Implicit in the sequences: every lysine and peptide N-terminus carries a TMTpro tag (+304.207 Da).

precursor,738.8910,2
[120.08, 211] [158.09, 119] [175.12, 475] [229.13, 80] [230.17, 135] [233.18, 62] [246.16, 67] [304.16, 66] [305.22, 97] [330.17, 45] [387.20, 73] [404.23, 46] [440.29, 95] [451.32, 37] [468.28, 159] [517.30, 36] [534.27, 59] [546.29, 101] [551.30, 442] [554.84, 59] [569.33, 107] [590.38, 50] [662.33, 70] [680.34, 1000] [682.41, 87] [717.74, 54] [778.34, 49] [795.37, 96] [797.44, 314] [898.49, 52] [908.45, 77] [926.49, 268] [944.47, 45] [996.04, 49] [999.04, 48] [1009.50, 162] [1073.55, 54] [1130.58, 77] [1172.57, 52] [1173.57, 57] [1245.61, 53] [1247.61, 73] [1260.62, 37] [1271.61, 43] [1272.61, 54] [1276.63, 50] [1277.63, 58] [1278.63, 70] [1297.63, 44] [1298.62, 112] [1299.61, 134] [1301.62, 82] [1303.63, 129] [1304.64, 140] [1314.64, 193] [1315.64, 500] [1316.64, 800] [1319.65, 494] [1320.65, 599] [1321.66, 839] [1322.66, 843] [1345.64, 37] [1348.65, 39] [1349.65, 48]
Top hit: YTLDEFGTAR
P(correct): 99%
PTMs: only the fixed ones
Formula: C60[13C]7H102N14[15N]2O21
Calculated monoisotopic mass: 1475.7581 Da
Precursor mass error: +6.3 ppm
Explained intensity: 41%
Precursor neutral mass: 1475.767 Da
Ion assignments:
[120.08, 211][immonium F] [158.09, 119][y1-17] [175.12, 475][y1] [229.13, 80][y2-17] [230.17, 135][n/a] [233.18, 62][n/a] [246.16, 67][y2] [304.16, 66][n/a] [305.22, 97][whole tag] [330.17, 45][internal TLD] [387.20, 73][y4-17] [404.23, 46][y4] [440.29, 95][a1] [451.32, 37][n/a] [468.28, 159][b1] [517.30, 36][n/a] [534.27, 59][y5-17] [546.29, 101][n/a] [551.30, 442][y5] [554.84, 59][n/a] [569.33, 107][b2] [590.38, 50][n/a] [662.33, 70][y6-18] [680.34, 1000][y6] [682.41, 87][b3] [717.74, 54][n/a] [778.34, 49][y7-17] [795.37, 96][y7] [797.44, 314][b4] [898.49, 52][a5] [908.45, 77][y8] [926.49, 268][b5] [944.47, 45][n/a] [996.04, 49][n/a] [999.04, 48][n/a] [1009.50, 162][y9] [1073.55, 54][b6] [1130.58, 77][b7] [1172.57, 52][n/a] [1173.57, 57][n/a] [1245.61, 53][n/a] [1247.61, 73][n/a] [1260.62, 37][n/a] [1271.61, 43][n/a] [1272.61, 54][n/a] [1276.63, 50][n/a] [1277.63, 58][n/a] [1278.63, 70][n/a] [1297.63, 44][n/a] [1298.62, 112][n/a] [1299.61, 134][n/a] [1301.62, 82][n/a] [1303.63, 129][n/a] [1304.64, 140][n/a] [1314.64, 193][n/a] [1315.64, 500][n/a] [1316.64, 800][n/a] [1319.65, 494][n/a] [1320.65, 599][n/a] [1321.66, 839][n/a] [1322.66, 843][n/a] [1345.64, 37][n/a] [1348.65, 39][n/a] [1349.65, 48][n/a]

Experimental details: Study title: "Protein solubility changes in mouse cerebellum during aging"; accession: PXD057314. The sample under study is from Mus musculus. Conditions of this sample: run type: fraction series; material: cerebellum; fraction: 64. Proteins were proteolysed with trypsin. Precursors were fragmented using HCD; instrument: Orbitrap Exploris 480.